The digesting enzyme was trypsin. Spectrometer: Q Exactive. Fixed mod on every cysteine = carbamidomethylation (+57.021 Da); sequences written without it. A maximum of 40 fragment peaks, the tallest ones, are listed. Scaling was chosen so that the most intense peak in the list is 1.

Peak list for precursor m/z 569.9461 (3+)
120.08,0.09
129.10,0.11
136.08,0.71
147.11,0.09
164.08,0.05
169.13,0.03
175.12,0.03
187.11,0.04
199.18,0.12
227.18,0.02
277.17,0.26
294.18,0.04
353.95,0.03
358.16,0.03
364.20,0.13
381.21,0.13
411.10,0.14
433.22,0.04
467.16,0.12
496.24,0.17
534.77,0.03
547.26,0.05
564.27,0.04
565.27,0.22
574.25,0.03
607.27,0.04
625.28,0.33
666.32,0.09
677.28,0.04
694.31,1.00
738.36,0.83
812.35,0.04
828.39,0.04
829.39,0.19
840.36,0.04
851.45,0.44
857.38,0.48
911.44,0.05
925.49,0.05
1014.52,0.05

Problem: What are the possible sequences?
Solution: [Delta:H(2)C(2)]-HISSNEYIIEDSFK
ID confidence: 0.85

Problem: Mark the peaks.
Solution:
147.11 → y1
294.18 → y2
381.21 → y3
496.24 → y4
625.28 → y5
738.36 → y6
851.45 → y7
1014.52 → y8
164.08 → b1
277.17 → b2
364.20 → b3
565.27 → b5
694.31 → b6
857.38 → b7
129.10 → y1-H2O
607.27 → y5-H2O
433.22 → b4-H2O
547.26 → b5-H2O
840.36 → b7-NH3
666.32 → a6
829.39 → a7
564.27 → prec-NH3 3+
199.18 → int II-CO
227.18 → int II
358.16 → int IED
120.08 → imm(F)
136.08 → imm(Y)